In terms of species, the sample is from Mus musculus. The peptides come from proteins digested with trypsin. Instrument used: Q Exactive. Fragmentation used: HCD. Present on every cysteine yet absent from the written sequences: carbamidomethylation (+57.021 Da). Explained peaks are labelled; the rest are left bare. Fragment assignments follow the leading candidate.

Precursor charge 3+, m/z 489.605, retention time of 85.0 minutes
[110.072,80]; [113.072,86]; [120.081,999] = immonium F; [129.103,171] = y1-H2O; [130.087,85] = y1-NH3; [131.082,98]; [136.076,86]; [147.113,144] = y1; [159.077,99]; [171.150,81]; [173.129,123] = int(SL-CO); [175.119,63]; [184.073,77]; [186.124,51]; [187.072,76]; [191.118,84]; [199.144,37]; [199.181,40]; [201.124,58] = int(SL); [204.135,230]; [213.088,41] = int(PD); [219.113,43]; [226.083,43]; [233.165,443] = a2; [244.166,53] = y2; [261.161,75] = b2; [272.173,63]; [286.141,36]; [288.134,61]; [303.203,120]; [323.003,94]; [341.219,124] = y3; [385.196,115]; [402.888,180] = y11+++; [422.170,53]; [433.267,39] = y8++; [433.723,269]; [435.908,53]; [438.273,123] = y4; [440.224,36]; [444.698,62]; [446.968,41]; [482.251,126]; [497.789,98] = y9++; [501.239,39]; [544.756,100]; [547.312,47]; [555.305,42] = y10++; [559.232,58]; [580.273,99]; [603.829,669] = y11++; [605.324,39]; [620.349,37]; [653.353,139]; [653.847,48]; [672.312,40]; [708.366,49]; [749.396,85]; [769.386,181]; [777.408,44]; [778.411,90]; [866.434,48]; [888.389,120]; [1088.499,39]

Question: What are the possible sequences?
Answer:
1. FLPDEARSLPPPK - 0.99